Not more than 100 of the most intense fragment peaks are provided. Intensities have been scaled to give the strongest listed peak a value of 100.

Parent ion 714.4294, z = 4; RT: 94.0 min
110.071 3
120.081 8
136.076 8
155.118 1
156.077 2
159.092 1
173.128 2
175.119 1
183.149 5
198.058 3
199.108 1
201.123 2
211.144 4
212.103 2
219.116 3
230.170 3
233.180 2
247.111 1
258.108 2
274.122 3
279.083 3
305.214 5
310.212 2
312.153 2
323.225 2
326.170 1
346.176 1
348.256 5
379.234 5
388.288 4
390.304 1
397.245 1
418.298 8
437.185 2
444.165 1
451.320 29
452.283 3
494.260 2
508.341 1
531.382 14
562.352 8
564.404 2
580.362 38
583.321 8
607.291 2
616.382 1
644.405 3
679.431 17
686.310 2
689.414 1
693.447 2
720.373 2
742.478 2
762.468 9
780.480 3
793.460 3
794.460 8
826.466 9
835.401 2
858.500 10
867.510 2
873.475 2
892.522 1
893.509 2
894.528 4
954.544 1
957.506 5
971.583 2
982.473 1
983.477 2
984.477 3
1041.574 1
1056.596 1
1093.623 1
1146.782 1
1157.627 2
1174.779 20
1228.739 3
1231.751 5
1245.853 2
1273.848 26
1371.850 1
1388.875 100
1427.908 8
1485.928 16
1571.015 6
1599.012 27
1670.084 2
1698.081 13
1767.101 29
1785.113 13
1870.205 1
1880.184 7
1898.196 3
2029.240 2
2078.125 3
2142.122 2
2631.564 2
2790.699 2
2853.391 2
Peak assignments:
173.128,internal SL-CO
183.149,internal LP-CO
201.123,internal SL
211.144,internal LP
212.103,internal PN
219.116,internal M[+15.9949]V-CO
247.111,internal M[+15.9949]V
279.083,internal MM[+15.9949]
305.214,cleaved tag
310.212,internal PLV
312.153,internal VDP
326.170,internal DPL
390.304,a(1)
397.245,internal PLVS
418.298,b(1)
451.320,y(1)
531.382,b(2)
562.352,y(2)-H2O
580.362,y(2)
644.405,internal PNK[+304.2071]
679.431,y(3)
742.478,b(4)
762.468,y(4)-CH4SO
826.466,y(4)
858.500,internal PNK[+304.2071]VD
893.509,y(5)-CH4SO
957.506,y(5)
1093.623,y(7)-CH4SO
1146.782,a(5)
1157.627,y(7)
1174.779,b(5)
1245.853,a(6)
1273.848,b(6)
1371.850,b(7)-NH3
1388.875,b(7)
1485.928,b(8)
1571.015,a(9)
1599.012,b(9)
1670.084,a(10)
1698.081,b(10)
1767.101,b(11)-H2O
1785.113,b(11)
1870.205,a(12)
1880.184,b(12)-H2O
1898.196,b(12)
2029.240,b(13)
Proposed peptide: [+304.2071]-ILPNK[+304.2071]VDPLVSLMM[+15.9949]VEK[+304.2071] [confident, 98%]
Modified residues: a TMTpro tag on the N-terminus, a TMTpro tag on K5, oxidation on M14 and a TMTpro tag on K17; Elemental formula: C111[13C]21H227N23[15N]6O34S2; Precursor mass error: -0.3 ppm; Intensity explained: 76%; Backbone bonds with an ion: 15 of 16; Taxon: Rattus norvegicus; Precursor neutral mass: 2853.688 Da

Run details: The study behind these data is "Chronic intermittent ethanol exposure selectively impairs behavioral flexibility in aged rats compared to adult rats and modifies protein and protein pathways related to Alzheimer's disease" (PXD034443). Material from Rattus norvegicus was analysed. Digestion enzyme: trypsin. Data acquired on Q Exactive HF.